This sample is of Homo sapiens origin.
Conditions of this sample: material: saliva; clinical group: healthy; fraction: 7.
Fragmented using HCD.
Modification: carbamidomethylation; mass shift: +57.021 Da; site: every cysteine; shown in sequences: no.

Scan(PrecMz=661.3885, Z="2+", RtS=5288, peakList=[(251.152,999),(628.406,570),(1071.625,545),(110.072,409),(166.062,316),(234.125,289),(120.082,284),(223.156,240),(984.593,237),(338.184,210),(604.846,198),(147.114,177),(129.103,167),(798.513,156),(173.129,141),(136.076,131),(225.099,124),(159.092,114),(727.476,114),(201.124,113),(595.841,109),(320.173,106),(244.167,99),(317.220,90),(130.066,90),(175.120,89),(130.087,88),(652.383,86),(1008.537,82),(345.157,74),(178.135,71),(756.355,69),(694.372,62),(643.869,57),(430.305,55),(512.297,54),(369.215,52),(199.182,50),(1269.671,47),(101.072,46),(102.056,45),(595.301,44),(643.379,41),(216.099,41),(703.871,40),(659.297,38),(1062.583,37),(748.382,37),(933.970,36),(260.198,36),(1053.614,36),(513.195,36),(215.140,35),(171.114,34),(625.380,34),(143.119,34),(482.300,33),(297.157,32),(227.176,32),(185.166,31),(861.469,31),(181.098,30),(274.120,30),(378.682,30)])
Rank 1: LHSWAVPTLGLK (almost certain)
Molecular formula: C63H100N16O15
Calculated mass: 1320.7554 Da
Intensity explained: 67%
Bond coverage: 10 of 11
Protein match: Cytochrome c oxidase subunit 2 (MT-CO2, P00403)
Species: Homo sapiens
Observed mass: 1320.762 Da
Order not fixed by the main ion series: P7-T8
Peaks accounted for: b2 (251.152) | y6 (628.406) | y10 (1071.625) | imm. H (110.072) | a2 (223.156) | y9 (984.593) | b3 (338.184) | y11(2+) (604.846) | y1 (147.114) | y1-H2O (129.103) | y8 (798.513) | internal-HS (225.099) | imm. W (159.092) | y7 (727.476) | y11-H2O(2+) (595.841) | b3-H2O (320.173) | y3 (317.220) | y1-NH3 (130.087) | parent-H2O(2+) (652.383) | internal-SWA (345.157) | b6 (694.372) | y4 (430.305) | internal-AVPT (369.215) | b5 (595.301) | b10 (1062.583) | y2 (260.198) | y10-H2O (1053.614) | internal-TL (215.140) | internal-AV (171.114) | internal-AV-CO (143.119) | internal-PTLGL (482.300) | internal-SW (274.120)